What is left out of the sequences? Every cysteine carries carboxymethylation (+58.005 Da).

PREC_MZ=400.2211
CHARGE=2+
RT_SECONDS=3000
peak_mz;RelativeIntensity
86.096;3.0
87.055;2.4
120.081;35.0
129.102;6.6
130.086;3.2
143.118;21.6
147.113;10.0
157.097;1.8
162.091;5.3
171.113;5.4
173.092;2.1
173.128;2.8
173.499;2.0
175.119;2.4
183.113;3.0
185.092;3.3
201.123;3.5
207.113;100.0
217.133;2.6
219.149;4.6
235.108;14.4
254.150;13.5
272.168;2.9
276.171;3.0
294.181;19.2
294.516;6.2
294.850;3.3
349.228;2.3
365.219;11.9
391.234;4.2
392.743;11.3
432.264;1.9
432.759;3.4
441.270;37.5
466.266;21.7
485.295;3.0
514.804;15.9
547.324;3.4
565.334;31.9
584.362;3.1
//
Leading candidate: SFVTAFK
ID confidence: 99%
Modifications: none
Elemental formula: C39H58N8O10
Calculated monoisotopic mass: 798.4276 Da
Precursor mass error: +0.1 ppm
Explained intensity: 63%
Precursor neutral mass: 798.428 Da
Ions assigned:
120.081 immonium F
129.102 y1-H2O
130.086 y1-NH3
147.113 y1
173.092 internal TA
173.128 internal VT-CO
183.113 internal VT-H2O
201.123 internal VT
207.113 a2
235.108 b2
276.171 y2-H2O
294.181 y2
365.219 y3
466.266 y4
547.324 y5-H2O
565.334 y5

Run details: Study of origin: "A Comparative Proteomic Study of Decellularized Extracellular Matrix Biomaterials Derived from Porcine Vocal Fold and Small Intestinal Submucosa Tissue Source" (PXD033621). This one is from Sus scrofa. Sample details: material: vocal fold; treatment: native (not decellularized). Protein cleavage by trypsin. Data acquired on Orbitrap Fusion.